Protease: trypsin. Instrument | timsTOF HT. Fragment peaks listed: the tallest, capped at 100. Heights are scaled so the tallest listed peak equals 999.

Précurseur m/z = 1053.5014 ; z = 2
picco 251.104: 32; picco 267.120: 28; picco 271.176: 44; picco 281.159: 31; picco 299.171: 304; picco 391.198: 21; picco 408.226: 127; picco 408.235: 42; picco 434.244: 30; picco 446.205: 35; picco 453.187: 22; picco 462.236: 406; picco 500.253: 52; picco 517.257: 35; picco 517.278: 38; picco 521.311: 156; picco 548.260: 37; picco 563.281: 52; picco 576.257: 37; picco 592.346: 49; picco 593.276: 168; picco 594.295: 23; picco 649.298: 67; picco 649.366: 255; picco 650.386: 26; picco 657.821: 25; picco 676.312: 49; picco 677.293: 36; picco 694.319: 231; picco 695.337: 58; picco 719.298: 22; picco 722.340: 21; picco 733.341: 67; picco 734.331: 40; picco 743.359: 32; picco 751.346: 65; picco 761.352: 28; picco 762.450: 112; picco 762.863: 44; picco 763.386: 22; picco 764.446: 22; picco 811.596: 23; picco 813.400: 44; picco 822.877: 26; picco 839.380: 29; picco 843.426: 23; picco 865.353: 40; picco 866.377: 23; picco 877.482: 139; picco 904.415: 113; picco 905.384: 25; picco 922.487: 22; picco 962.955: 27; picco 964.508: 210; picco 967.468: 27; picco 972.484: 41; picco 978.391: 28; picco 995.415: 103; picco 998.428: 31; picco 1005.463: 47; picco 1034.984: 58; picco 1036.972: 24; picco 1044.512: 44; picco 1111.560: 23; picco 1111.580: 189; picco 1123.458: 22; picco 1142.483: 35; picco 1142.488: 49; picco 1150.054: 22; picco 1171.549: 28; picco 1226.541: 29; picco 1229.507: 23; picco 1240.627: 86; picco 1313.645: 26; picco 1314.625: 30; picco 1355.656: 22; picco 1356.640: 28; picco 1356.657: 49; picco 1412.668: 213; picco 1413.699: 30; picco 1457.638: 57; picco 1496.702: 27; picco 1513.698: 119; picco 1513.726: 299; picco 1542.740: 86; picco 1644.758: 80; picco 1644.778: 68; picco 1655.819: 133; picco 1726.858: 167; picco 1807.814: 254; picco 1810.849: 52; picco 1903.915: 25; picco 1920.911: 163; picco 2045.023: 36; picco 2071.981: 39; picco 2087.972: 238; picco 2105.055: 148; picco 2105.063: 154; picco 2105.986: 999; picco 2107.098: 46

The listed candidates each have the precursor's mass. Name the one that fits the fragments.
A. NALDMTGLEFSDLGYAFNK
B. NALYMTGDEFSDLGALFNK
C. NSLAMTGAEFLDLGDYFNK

B fits best. Matched b and y ions stand at 5 for A, 27 for B and 1 for C.

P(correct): 99%
Fragment ions: 271.176 (a3); 281.159 (b3-H2O); 299.171 (b3); 391.198 (y3-NH3); 408.226 (y3); 434.244 (a4); 462.236 (b4); 521.311 (y4); 576.257 (b5-NH3); 592.346 (y5); 593.276 (b5); 649.366 (y6); 676.312 (b6-H2O); 677.293 (b6-NH3); 694.319 (b6); 733.341 (b7-H2O); 734.331 (b7-NH3); 751.346 (b7); 762.450 (y7); 822.877 (y15++); 866.377 (b8); 877.482 (y8); 904.415 (y16++); 964.508 (y9); 978.391 (b9-NH3); 995.415 (b9); 1111.580 (y10); 1142.483 (b10); 1229.507 (b11); 1240.627 (y11); 1355.656 (y12); 1412.668 (y13); 1457.638 (b13); 1496.702 (y14-NH3); 1513.726 (y14); 1644.758 (y15); 1807.814 (y16); 1903.915 (y17-NH3); 1920.911 (y17); 2105.986 (precursor)